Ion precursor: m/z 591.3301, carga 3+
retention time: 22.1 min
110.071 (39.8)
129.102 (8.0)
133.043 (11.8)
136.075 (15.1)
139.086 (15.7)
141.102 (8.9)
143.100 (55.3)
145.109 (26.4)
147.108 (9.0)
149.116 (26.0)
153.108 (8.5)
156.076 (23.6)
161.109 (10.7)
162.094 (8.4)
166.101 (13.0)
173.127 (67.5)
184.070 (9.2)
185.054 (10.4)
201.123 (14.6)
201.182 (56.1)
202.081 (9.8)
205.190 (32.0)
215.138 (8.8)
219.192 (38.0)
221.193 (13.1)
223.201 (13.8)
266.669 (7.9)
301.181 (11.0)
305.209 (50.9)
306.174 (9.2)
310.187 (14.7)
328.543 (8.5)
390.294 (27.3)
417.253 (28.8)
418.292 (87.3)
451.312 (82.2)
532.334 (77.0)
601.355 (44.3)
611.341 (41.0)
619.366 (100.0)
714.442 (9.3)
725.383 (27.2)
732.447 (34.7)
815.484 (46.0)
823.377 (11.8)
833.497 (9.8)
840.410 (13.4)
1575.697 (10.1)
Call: [iTRAQ8plex]-INSITVDNC[Carbamidomethyl]K[iTRAQ8plex]
ID confidence: 99%
Calculated mass: 1770.9759 Da | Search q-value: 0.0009 | Precursor neutral mass: 1770.968 Da | Residues the ladder does not order: none
Assigned peaks: b(3) (619.366) | b(1) (418.292) | y(1) (451.312) | b(2) (532.334) | internal SI-CO (173.127) | intact tag (305.209) | b(5)-H2O (815.484) | b(3)-H2O (601.355) | y(2) (611.341) | b(4) (732.447) | a(1) (390.294) | y(3) (725.383) | internal SI (201.123) | y(4) (840.410) | y(4)-NH3 (823.377) | immonium C(cam) (133.043) | b(5) (833.497) | internal NS (202.081) | b(4)-H2O (714.442) | internal NS-H2O (184.070) | y(2)++ (306.174) | internal IT (215.138)

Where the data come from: The protein sample was treated with trypsin for digestion. Data acquired on Q Exactive.